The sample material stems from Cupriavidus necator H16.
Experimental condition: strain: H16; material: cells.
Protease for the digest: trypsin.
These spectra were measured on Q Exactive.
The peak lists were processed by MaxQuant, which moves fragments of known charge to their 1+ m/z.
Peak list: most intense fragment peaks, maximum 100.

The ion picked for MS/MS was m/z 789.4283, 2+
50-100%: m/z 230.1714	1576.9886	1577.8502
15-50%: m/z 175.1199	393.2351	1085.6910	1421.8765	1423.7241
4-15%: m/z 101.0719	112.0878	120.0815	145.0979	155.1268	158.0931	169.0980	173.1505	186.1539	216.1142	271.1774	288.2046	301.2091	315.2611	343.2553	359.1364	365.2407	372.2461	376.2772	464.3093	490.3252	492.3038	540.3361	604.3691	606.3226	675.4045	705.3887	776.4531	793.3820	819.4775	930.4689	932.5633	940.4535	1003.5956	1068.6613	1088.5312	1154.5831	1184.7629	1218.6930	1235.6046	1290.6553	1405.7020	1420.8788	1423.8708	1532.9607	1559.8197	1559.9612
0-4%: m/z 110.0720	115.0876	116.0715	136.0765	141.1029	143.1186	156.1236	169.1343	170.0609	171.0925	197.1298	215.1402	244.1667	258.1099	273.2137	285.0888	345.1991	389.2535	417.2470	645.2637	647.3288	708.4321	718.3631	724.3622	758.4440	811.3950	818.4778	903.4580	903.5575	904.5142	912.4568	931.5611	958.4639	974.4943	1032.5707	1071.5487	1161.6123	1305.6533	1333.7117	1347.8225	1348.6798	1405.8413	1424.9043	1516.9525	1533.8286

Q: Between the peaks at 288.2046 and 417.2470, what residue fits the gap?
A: Spacing 129.0424 -> glutamate (E), residue mass 129.0426.

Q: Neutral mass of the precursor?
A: 1576.842 Da, which is the difference m/z − 1.00728 multiplied by 2.

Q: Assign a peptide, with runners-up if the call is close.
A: [+229.1629]-LFNATQQEELR
ID confidence: 99%
Other possibilities: -

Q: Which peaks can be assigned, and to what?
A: parent at 1577.8502, whole tag at 230.1714, y1 at 175.1199, y2 at 288.2046, b1 at 343.2553, y10 at 1235.6046, a1 at 315.2611, y9 at 1088.5312, b5 at 776.4531, y1-NH3 at 158.0931, Imm-F at 120.0815, b2 at 490.3252, b4 at 675.4045, Imm-R-NH3 at 112.0878, b9 at 1290.6553, b3 at 604.3691, y2-NH3 at 271.1774, Imm-Q at 101.0719, b5-H2O at 758.4440, y3 at 417.2470, y8 at 974.4943, b6 at 904.5142, b8 at 1161.6123, y7 at 903.4580, b7 at 1032.5707

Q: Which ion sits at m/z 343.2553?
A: Identity of m/z 343.2553: b1 - the first residue (L), charge 1+.

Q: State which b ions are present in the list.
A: b1, b2, b3, b4, b5, b6, b7, b8 and b9.